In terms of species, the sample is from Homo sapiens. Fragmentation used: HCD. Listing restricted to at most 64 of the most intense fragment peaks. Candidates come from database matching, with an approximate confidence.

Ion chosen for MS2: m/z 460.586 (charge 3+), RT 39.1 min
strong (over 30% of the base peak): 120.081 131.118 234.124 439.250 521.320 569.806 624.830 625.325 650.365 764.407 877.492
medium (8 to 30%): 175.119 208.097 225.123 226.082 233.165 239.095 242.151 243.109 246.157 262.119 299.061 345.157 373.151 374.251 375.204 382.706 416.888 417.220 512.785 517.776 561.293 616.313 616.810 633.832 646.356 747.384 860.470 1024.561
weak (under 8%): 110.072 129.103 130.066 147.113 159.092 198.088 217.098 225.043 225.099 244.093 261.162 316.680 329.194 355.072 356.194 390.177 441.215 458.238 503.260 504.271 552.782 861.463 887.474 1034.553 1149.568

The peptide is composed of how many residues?
Peptide length = 11 residues.

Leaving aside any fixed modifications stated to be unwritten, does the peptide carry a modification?
No reportable modification.

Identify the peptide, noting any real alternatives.
1) IQNFLNEFKNI: probable

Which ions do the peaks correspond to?
120.08 (F immonium), 225.12 (b(2)-NH3), 242.15 (b(2)), 261.16 (y(4)++), 316.68 (y(5)-H2O++), 356.19 (b(3)), 374.25 (y(3)), 382.71 (y(6)++), 439.25 (y(7)++), 503.26 (b(4)), 504.27 (y(8)-NH3++), 512.79 (y(8)++), 521.32 (y(4)), 561.29 (y(9)-NH3++), 569.81 (y(9)++), 616.31 (b(10)-NH3++), 624.83 (b(10)++), 625.33 (y(10)-NH3++), 633.83 (y(10)++), 650.37 (y(5)), 747.38 (y(6)-NH3), 764.41 (y(6)), 860.47 (y(7)-NH3), 877.49 (y(7)), 1024.56 (y(8))

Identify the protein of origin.
Uncharacterized protein CXorf38 (CXorf38, Q8TB03), residues 185 to 195.

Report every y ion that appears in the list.
y3, y4, y5, y6, y7, y8, y9 and y10.